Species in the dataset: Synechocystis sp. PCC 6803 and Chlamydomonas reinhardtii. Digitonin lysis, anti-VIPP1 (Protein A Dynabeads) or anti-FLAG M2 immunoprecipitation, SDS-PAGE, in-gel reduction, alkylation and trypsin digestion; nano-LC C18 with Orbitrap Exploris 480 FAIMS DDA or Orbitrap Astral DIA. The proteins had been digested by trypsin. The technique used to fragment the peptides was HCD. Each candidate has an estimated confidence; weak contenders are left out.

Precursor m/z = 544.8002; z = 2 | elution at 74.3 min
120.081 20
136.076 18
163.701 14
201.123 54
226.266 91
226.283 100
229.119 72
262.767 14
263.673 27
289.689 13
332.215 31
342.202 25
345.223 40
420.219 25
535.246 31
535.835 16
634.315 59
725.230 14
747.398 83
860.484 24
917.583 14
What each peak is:
- 201.123: a2
- 229.119: b2
- 342.202: b3
- 420.219: y4
- 535.246: y5
- 634.315: y6
- 747.398: y7
- 860.484: y8
Potential peptides:
  DLIIVDTSGR: 0.99
Mods: none; Formula: C46H81N13O17; Precursor error: -1.4 ppm; Share of listed intensity explained: 47%; Bonds covered: 5 of 9; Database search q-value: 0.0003; Observed mass: 1087.586 Da; Stretches of unproven order: D1-L2, T7-R10